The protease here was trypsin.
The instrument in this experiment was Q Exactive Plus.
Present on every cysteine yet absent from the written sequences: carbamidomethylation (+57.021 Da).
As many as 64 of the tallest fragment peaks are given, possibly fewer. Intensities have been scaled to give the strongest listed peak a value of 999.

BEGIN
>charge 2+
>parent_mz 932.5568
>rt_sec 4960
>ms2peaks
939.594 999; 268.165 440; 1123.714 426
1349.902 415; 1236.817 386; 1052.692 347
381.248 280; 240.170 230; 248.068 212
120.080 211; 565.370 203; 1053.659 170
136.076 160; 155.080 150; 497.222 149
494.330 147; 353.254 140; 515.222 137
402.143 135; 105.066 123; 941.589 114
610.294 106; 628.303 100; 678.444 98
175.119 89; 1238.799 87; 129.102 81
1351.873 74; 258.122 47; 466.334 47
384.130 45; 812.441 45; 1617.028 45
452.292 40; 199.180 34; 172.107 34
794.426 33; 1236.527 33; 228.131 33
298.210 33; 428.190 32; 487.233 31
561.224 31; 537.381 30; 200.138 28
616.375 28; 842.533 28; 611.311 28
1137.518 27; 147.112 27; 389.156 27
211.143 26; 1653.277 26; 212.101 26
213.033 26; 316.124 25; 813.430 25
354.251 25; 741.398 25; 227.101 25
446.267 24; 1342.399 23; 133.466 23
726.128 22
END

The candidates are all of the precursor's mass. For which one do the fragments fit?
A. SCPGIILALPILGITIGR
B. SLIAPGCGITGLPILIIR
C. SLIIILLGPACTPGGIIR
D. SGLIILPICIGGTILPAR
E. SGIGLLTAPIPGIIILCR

Answer: A
Matching the b and y ions to the spectrum gives 16 for A, 1 for B, 1 for C, 1 for D and 1 for E.

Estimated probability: 99%
Matched peaks:
ion	m/z
y1	175.119
y4	446.267
y6	616.375
y8	842.533
y9	939.594
y10	1052.692
y11	1123.714
y12	1236.817
y13	1349.902
y16	1617.028
b2	248.068
b4	402.143
b5	515.222
b6	628.303
b7	741.398
b8	812.441
b4-H2O	384.130
b5-H2O	497.222
b6-H2O	610.294
b8-H2O	794.426
a5	487.233
int. PG	155.080
int. LP	211.143
int. PGI	268.165
int. ILA	298.210
int. PGII	381.248
int. PGIIL	494.330
int. PGIILA	565.370